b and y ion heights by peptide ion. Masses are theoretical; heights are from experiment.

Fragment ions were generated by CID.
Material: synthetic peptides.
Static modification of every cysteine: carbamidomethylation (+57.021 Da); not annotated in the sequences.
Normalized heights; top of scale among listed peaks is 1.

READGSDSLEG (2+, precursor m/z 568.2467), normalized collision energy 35
<p m="205.08" h="0.03"/> <y2>,
<p m="357.19" h="0.01"/> <b3>,
<p m="466.21" h="0.09"/> <b9^2>,
<p m="472.22" h="0.01"/> <b4>,
<p m="530.73" h="1.00"/> <b10^2>,
<p m="616.27" h="0.01"/> <b6>,
<p m="731.30" h="0.02"/> <b7>,
<p m="818.33" h="0.05"/> <b8>,
<p m="931.41" h="0.27"/> <b9>

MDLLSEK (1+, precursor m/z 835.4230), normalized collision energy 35
<p m="247.07" h="0.03"/> <b2>,
<p m="276.16" h="0.04"/> <y2>,
<p m="360.16" h="0.13"/> <b3>,
<p m="363.19" h="0.26"/> <y3>,
<p m="473.24" h="0.06"/> <b4>,
<p m="476.27" h="0.10"/> <y4>,
<p m="560.27" h="0.06"/> <b5>,
<p m="589.36" h="1.00"/> <y5>,
<p m="689.32" h="0.13"/> <b6>,
<p m="704.38" h="0.04"/> <y6>

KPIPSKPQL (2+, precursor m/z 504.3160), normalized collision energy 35
<p m="226.15" h="0.14"/> <b2>,
<p m="335.20" h="0.09"/> <y6^2>,
<p m="339.24" h="0.33"/> <b3>,
<p m="357.21" h="0.17"/> <y3>,
<p m="391.74" h="0.02"/> <y7^2>,
<p m="438.77" h="0.10"/> <b8^2>,
<p m="440.27" h="0.12"/> <y8^2>,
<p m="485.31" h="0.02"/> <y4>,
<p m="523.32" h="0.03"/> <b5>,
<p m="572.34" h="0.02"/> <y5>,
<p m="651.42" h="0.14"/> <b6>,
<p m="669.39" h="1.00"/> <y6>,
<p m="748.47" h="0.01"/> <b7>,
<p m="782.48" h="0.20"/> <y7>,
<p m="879.53" h="0.26"/> <y8>

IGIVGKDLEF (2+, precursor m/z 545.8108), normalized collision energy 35
<p m="166.09" h="0.23"/> <y1>,
<p m="171.11" h="0.04"/> <b2>,
<p m="284.20" h="0.32"/> <b3>,
<p m="284.69" h="0.06"/> <b6^2>,
<p m="295.13" h="0.04"/> <y2>,
<p m="383.27" h="0.31"/> <b4>,
<p m="398.75" h="0.01"/> <b8^2>,
<p m="404.22" h="0.01"/> <y7^2>,
<p m="408.21" h="0.01"/> <y3>,
<p m="440.29" h="0.04"/> <b5>,
<p m="460.76" h="0.21"/> <y8^2>,
<p m="463.27" h="0.38"/> <b9^2>,
<p m="523.24" h="0.07"/> <y4>,
<p m="568.38" h="0.05"/> <b6>,
<p m="651.33" h="0.06"/> <y5>,
<p m="683.41" h="0.03"/> <b7>,
<p m="708.36" h="0.87"/> <y6>,
<p m="796.49" h="0.25"/> <b8>,
<p m="807.42" h="0.60"/> <y7>,
<p m="920.51" h="0.07"/> <y8>,
<p m="925.54" h="1.00"/> <b9>,
<p m="977.53" h="0.07"/> <y9>

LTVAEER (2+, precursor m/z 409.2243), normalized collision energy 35
<p m="175.12" h="0.01"/> <y1>,
<p m="215.14" h="0.37"/> <b2>,
<p m="302.16" h="0.08"/> <y5^2>,
<p m="304.16" h="0.05"/> <y2>,
<p m="314.21" h="0.02"/> <b3>,
<p m="352.68" h="0.02"/> <y6^2>,
<p m="385.24" h="0.06"/> <b4>,
<p m="433.20" h="0.11"/> <y3>,
<p m="504.24" h="0.38"/> <y4>,
<p m="514.29" h="0.02"/> <b5>,
<p m="603.31" h="1.00"/> <y5>,
<p m="704.36" h="0.08"/> <y6>

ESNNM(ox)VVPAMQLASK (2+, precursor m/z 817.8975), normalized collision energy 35
<p m="418.27" h="0.02"/> <y4>,
<p m="546.32" h="0.03"/> <y5>,
<p m="592.20" h="0.02"/> <b5>,
<p m="677.37" h="0.03"/> <y6>,
<p m="691.27" h="0.04"/> <b6>,
<p m="709.86" h="0.09"/> <y13^2>,
<p m="790.34" h="0.14"/> <b7>,
<p m="845.45" h="1.00"/> <y8>,
<p m="944.52" h="0.27"/> <y9>,
<p m="1043.59" h="0.12"/> <y10>,
<p m="1089.47" h="0.01"/> <b10>,
<p m="1190.63" h="0.02"/> <y11>,
<p m="1401.65" h="0.01"/> <b13>

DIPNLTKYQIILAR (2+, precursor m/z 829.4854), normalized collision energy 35
<p m="359.24" h="0.02"/> <y3>,
<p m="472.32" h="0.03"/> <y4>,
<p m="585.41" h="0.02"/> <y5>,
<p m="706.91" h="0.08"/> <b12^2>,
<p m="713.47" h="0.02"/> <y6>,
<p m="715.43" h="1.00"/> <y12^2>,
<p m="771.97" h="0.03"/> <y13^2>,
<p m="876.53" h="0.04"/> <y7>,
<p m="1186.65" h="0.01"/> <b10>,
<p m="1299.73" h="0.01"/> <b11>